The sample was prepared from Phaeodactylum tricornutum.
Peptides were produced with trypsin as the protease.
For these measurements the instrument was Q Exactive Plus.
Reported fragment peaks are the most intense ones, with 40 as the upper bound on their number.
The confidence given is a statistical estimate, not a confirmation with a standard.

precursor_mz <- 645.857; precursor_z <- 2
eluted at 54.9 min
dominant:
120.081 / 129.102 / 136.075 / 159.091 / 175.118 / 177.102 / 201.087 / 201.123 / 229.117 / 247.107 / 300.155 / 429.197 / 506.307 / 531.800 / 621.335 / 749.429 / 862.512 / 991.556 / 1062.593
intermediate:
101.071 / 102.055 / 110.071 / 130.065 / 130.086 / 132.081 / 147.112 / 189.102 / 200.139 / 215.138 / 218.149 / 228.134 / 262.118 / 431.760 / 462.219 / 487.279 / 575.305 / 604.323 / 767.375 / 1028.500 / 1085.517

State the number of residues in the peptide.
11 residues long.

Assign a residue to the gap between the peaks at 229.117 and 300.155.
The interval measures 71.038 and matches alanine (A), residue mass 71.037.

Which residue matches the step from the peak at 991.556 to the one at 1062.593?
Here the gap is 71.037, a match for alanine (A) with its residue mass of 71.037.

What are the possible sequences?
1. DIAEIKDFIAR, high, 99%

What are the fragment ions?
201.123 a2; 229.117 b2; 749.429 y6; 120.081 immonium F; 621.335 y5; 175.118 y1; 1062.593 y9; 862.512 y7; 531.800 y9++; 506.307 y4; 201.087 internal-AE; 300.155 b3; 429.197 b4; 991.556 y8; 487.279 y8-H2O++; 431.760 y7++; 102.055 immonium E